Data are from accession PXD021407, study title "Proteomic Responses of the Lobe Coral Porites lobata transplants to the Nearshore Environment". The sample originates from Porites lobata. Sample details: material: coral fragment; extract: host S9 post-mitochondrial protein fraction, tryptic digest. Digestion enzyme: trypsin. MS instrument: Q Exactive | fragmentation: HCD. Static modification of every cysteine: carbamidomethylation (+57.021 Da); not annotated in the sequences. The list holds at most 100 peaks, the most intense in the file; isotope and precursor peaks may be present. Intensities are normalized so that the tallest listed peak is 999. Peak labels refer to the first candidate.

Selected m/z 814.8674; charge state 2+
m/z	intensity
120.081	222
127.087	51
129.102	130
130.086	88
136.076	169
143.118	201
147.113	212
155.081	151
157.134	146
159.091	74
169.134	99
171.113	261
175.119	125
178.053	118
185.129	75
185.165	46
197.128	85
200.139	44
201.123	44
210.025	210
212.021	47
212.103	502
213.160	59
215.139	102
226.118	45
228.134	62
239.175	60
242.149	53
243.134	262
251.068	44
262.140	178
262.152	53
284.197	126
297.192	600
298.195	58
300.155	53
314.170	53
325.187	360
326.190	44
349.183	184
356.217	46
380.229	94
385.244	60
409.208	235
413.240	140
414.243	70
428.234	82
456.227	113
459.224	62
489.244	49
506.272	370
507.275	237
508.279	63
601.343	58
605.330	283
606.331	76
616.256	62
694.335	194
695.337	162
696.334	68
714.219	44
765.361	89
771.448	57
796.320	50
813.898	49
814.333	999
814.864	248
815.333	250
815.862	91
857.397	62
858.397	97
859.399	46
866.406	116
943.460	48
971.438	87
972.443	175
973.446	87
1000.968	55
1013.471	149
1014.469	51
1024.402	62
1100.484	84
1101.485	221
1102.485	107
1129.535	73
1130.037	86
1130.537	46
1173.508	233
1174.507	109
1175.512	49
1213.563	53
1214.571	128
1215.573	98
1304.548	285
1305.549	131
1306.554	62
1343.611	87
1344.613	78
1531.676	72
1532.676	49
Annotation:
147.113: y1 +K
262.140: y2 +D
409.208: y3 +F
605.330: y5 +PV
765.361: y6 +C
866.406: y7 +T
1013.471: y8 +F
1173.508: y9 +C
1304.548: y10 +M
1531.676: y13 +GGI
155.081: b2 +PG
212.103: b3 +G
325.187: b4 +I
456.227: b5 +M
616.256: b6 +C
1024.402: b9 +FTC
129.102: y1-H2O
130.086: y1-NH3
127.087: a2
297.192: a4
428.234: a5
814.864: precursor²⁺
228.134: internal GGI
459.224: internal PVFD
120.081: Imm-F
298.195: a4 M+1
326.190: b4 M+1
606.331: y5 M+1
1014.469: y8 M+1
1174.507: y9 M+1
1175.512: y9 M+2
1305.549: y10 M+1
1306.554: y10 M+2
1532.676: y13 M+1
Sequence: PGGIMCFTCPVFDK [high, 99%]
Mods: only the fixed ones
Calculated monoisotopic mass: 1627.7197 Da
Matched intensity: 41%
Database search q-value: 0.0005
Measured neutral mass: 1627.720 Da
Order not fixed by the main ion series: P10-V11